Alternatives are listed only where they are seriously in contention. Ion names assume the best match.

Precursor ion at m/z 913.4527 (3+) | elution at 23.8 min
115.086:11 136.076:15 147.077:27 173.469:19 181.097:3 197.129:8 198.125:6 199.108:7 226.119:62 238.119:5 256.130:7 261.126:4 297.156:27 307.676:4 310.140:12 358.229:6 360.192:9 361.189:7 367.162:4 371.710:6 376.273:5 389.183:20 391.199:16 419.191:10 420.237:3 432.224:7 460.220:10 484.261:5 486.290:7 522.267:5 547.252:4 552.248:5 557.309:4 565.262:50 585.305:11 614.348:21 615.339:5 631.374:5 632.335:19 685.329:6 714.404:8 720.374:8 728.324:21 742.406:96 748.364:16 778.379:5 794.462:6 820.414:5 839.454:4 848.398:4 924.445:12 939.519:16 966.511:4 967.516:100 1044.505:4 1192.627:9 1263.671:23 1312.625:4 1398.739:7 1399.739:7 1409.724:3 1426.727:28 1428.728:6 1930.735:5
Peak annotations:
  147.08 y1 +Q
  310.14 y2 +Y
  367.16 y3 +G
  565.26 y5 +PT
  728.32 y6 +Y
  924.45 y8 +PV
  1312.63 y11 +PQY
  358.23 b1 +[TMT6plex]-Q
  486.29 b2 +Q
  614.35 b3 +Q
  742.41 b4 +Q
  839.45 b5 +P
  967.52 b6 +Q
  1192.63 b8 +PQ
  1263.67 b9 +A
  1426.73 b10 +Y
  547.25 y5-H2O
  939.52 a6
  1398.74 a10
  181.10 int. PT-H2O
  197.13 int. PV
  198.13 int. QP-CO
  199.11 int. PT
  226.12 int. QP
  238.12 int. PTG-H2O
  256.13 int. PTG
  261.13 int. YP
  297.16 int. PQA
  360.19 int. YPV
  389.18 int. YPQ
  419.19 int. YPTG
  460.22 int. PQAY
  522.27 int. PQPQA
  552.25 int. YPQY
  585.31 int. PQYPV
  685.33 int. PQPQAY
  748.36 int. PQYPVY
  136.08 immonium Y
  1399.74 a10 M+1
Peptide call: [TMT6plex]-QQQQPQPQAYPQYPVYPTGYQ
Confidence in the match: 99%
PTMs: a TMT 6/10/11-plex tag on the N-terminus; Chemical formula: C123[13C]4H181N30[15N]O37; Monoisotopic mass: 2737.3339 Da; Precursor mass error: +0.9 ppm; Intensity explained: 80%; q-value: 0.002; Source protein: Kringle domain-containing protein (CHLRE_05g240900v5, A0A2K3DT71); Position in protein: 1190-1210; Protein's organism: Chlamydomonas reinhardtii; Measured neutral mass: 2737.336 Da; Order not shown by the fragments: P7-Q8, P11-Y13, P14-V15, P17-T18

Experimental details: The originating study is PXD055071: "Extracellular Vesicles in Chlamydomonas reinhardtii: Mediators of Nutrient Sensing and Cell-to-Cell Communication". In terms of species, the sample is from Chlamydomonas reinhardtii. Sample conditions: material: extracellular vesicles from culture medium. Proteins were cut into peptides with trypsin. Instrument: Orbitrap Fusion; fragmentation: HCD.